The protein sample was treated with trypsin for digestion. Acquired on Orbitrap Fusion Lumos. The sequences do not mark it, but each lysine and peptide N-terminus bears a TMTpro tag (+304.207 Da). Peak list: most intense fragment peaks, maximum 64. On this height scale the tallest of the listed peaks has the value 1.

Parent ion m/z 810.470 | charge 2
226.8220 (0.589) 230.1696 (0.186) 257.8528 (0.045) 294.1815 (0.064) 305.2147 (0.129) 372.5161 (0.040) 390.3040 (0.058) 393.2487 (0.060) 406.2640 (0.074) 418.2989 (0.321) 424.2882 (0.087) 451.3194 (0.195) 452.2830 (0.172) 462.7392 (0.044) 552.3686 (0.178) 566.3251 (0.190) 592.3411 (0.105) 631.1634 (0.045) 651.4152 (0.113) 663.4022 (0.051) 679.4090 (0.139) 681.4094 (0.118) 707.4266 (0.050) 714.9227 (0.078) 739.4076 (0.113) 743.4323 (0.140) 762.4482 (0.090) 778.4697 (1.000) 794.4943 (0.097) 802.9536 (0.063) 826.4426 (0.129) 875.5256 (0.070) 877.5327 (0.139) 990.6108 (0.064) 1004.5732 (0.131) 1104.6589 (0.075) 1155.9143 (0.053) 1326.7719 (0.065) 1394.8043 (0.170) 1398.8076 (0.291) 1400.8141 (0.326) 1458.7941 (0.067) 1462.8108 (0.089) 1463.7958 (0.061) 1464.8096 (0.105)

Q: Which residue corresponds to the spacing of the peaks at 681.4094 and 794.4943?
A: Spacing 113.0849 -> leucine or isoleucine (L/I), residue mass 113.0841.

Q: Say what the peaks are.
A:
| m/z | ion |
|---|---|
| 451.32 | y1 |
| 552.37 | y2 |
| 681.41 | y3 |
| 794.49 | y4 |
| 452.28 | b1 |
| 566.33 | b2 |
| 679.41 | b3 |
| 826.44 | b4 |
| 663.40 | y3-H2O |
| 877.53 | y5-CH4SO |
| 990.61 | y6-CH4SO |
| 1104.66 | y7-CH4SO |
| 762.45 | b4-CH4SO |
| 875.53 | b5-CH4SO |
| 1004.57 | b6-CH4SO |
| 424.29 | a1 |
| 651.42 | a3 |
| 778.47 | precursor-CH4SO 2+ |
| 305.21 | intact tag |

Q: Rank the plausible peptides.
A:
1) FNLM(ox)LETK, 99%

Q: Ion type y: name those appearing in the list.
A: y1, y2, y3 and y4.

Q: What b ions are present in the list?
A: b1, b2, b3 and b4.

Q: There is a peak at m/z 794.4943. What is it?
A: The ion at m/z 794.4943 is y4, corresponding to the last 4 residues (LETK), charge 1+.

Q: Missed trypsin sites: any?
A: There are none.